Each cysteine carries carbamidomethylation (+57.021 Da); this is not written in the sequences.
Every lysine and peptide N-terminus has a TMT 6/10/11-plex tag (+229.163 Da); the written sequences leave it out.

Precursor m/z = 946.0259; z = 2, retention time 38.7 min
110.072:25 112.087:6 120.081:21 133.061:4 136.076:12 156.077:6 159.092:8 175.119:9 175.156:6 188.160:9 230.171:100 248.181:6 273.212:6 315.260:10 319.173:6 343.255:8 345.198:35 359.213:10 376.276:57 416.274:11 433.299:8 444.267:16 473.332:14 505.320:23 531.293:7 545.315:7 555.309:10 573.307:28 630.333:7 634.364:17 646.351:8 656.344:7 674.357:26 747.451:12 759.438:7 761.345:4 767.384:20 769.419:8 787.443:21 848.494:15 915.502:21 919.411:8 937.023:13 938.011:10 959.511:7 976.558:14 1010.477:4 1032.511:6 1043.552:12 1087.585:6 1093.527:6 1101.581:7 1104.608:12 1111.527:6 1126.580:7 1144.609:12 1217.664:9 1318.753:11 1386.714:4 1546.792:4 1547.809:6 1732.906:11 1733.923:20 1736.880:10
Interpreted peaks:
230.171 cleaved tag
376.276 y(1)
345.198 b(1)
573.307 b(3)
674.357 b(4)
505.320 y(2)
915.502 b(6)
787.443 b(5)
634.364 y(3)
444.267 b(2)
848.494 y(5)
976.558 y(6)
937.023 parent-H2O²⁺
1144.609 b(8)
1104.608 y(7)
1043.552 b(7)
747.451 y(4)
416.274 a(2)
1318.753 y(9)
545.315 a(3)
656.344 b(4)-H2O
1087.585 y(7)-NH3
ID: DVETLQQTIEEK
Reliability: 0.99
Modified residues: only the fixed ones | Formula: C76[13C]8H141N17[15N]2O29 | Monoisotopic mass: 1890.0352 Da | Precursor error: +1.1 ppm | Explained intensity: 56% | Organism: Homo sapiens | Precursor neutral mass: 1890.037 Da | Residues the ladder does not order: none

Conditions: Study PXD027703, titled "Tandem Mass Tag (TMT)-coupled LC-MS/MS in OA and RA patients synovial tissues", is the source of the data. The sample was sourced from Homo sapiens. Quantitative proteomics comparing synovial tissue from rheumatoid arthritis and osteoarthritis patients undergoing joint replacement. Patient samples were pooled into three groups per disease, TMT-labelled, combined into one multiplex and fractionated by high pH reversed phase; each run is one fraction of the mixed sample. Synovial tissue lysed in SDT buffer (SDS, Tris, DTT), trypsin digestion, TMT labelling, high pH reversed-phase fractionation into fractions, LC-MS/MS on Q Exactive. Sample conditions: run type: fraction series; material: synovial tissue; mixed groups: rheumatoid arthritis pools and osteoarthritis pools; extract: high pH reversed-phase peptide fraction. enzyme=trypsin. MS/MS on Q Exactive, fragmentation by HCD.